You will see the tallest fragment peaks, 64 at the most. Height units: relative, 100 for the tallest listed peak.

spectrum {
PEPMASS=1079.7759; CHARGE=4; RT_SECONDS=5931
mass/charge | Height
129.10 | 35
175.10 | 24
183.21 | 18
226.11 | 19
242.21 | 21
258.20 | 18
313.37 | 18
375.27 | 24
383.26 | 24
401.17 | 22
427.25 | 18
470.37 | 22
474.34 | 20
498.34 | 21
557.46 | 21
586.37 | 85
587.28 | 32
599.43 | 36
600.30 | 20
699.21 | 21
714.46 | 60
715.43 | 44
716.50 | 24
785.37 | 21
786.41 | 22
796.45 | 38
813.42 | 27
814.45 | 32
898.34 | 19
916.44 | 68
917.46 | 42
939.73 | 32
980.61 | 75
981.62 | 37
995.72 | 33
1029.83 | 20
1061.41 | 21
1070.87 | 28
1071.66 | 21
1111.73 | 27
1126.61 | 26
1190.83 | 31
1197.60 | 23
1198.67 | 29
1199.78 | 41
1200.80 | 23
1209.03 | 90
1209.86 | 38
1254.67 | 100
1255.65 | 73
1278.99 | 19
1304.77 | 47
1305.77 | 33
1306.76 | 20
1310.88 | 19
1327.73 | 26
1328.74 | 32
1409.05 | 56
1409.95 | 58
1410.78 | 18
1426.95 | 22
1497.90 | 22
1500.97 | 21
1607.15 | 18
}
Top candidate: SPGVEWEMPLATDSPTSDPTEVVNGISSQPQVPFHPNLQK, high, 90%
Mods: none | Chemical formula: C190H291N49O64S | Theoretical neutral mass: 4315.0743 Da | Bond coverage: 12 of 39 | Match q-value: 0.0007 | Organism: Homo sapiens | Neutral mass: 4315.074 Da | Order not shown by the fragments: S1-G3, V4-E5, W6-E7, P9-L10, T12-S14, P15-D18, P19-V22, V23-Q29, P30-V32, P33-H35, P36-K40
Assigned peaks: [(129.10, "y_1-H2O"), (242.21, "b_3"), (258.20, "y_2-NH3"), (470.37, "b_5"), (599.43, "y_5"), (785.37, "b_7"), (898.34, "b_8-H2O"), (916.44, "b_8"), (917.46, "b_8+i"), (939.73, "y_26^3"), (980.61, "y_8"), (981.62, "y_8+i"), (995.72, "y_18^2"), (1126.61, "b_10"), (1197.60, "b_11"), (1209.03, "y_22^2"), (1304.77, "y_11"), (1305.77, "y_11+i"), (1409.05, "y_26^2"), (1497.90, "b_29-H2O^2"), (1500.97, "y_28-H2O^2 or b_14")]

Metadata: Sample source (organism): Homo sapiens. Recorded for this sample: strain: HEK; material: cell lysate; extract: GFP-Trap immunoprecipitation, on-bead trypsin/LysC digest; time: 2 days after transfection. The protease here was trypsin. Instrument used: Orbitrap Fusion. Fragmentation used: HCD. Fragment m/z values are accurate only to about 0.5.